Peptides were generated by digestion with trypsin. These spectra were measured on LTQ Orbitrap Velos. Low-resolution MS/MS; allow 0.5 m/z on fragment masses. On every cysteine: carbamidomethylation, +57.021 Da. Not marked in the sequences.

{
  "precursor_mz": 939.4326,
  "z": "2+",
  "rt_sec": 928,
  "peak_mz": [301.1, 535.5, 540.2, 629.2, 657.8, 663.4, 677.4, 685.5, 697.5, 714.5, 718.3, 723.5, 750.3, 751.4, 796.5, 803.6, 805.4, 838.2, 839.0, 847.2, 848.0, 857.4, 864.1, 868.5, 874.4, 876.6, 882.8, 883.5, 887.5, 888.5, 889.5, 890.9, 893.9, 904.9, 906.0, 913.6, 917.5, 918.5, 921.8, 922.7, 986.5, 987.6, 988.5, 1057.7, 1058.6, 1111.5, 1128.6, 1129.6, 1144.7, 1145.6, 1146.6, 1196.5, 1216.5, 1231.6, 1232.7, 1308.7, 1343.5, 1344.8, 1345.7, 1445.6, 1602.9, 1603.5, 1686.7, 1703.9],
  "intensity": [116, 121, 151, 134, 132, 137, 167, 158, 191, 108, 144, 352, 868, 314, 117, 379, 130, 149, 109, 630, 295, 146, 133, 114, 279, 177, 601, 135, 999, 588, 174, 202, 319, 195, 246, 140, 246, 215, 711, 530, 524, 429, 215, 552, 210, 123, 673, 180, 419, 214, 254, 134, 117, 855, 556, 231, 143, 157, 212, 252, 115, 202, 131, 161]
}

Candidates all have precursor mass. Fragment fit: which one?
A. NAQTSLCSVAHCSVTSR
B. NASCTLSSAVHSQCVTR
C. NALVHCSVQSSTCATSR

Final answer: B, NASCTLSSAVHSQCVTR.

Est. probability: 99%
Annotation: y7 (887.5), y6 (750.3), y11 (1231.6), b11 (1128.6), y15^2+ (847.2), y16^2+ (882.8), y7 isotope (888.5), y11 isotope (1232.7), y9 (1057.7), y8 (986.5), y10 (1144.7), y14^2+ (803.6), y13^2+ (723.5), y6 isotope (751.4), b9-H2O (874.4), y13 (1445.6), y10 isotope (1145.6), y9 isotope (1058.6), b11 isotope (1129.6), b16 (1703.9), y12 (1344.8), b13 (1343.5), y5 (663.4), b6-H2O (629.2), b16-NH3 (1686.7), b11-NH3 (1111.5), y4 (535.5), b15 (1602.9)